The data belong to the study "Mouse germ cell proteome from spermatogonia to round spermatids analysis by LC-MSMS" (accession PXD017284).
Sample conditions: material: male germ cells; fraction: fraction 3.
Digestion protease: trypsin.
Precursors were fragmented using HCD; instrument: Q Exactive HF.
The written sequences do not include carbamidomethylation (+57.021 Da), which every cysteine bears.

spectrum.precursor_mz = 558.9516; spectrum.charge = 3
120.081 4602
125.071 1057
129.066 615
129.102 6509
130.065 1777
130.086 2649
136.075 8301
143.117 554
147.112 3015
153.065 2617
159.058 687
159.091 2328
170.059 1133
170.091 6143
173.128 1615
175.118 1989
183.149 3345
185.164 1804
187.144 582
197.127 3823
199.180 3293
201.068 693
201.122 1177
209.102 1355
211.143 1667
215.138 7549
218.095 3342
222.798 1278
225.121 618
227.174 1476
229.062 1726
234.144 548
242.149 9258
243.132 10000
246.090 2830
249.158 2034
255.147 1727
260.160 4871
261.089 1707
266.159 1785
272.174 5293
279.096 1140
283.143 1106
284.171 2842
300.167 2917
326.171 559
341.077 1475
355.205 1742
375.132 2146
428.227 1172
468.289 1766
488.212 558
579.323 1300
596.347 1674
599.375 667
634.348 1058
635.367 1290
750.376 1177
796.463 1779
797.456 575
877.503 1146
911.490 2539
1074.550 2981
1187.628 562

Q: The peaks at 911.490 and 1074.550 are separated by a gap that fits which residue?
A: A difference of 163.060 is observed; it matches tyrosine (Y), residue mass 163.063.

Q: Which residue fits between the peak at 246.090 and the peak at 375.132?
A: Delta = 129.042; match: glutamate (E) (residue mass 129.043).

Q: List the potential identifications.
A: NMEILYDSLQLAHK
How sure: 0.99
Could also be: none close

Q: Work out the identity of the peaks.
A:
129.102: y1-H2O
130.086: y1-NH3
136.075: Y immonium
147.112: y1
218.095: a2
229.062: b2-NH3
246.090: b2
266.159: y2-H2O
284.171: y2
355.205: y3
375.132: b3
468.289: y4
488.212: b4
579.323: y5-NH3
596.347: y5
796.463: y7
911.490: y8
1074.550: y9
1187.628: y10

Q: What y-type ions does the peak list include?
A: y1, y2, y3, y4, y5, y7, y8, y9 and y10.

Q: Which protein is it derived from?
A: DNA polymerase epsilon catalytic subunit A (Pole, Q9WVF7), residues 796 to 809; it is shared, with other genes numbering 1.

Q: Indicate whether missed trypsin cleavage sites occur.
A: None present.

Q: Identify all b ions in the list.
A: b2, b3 and b4.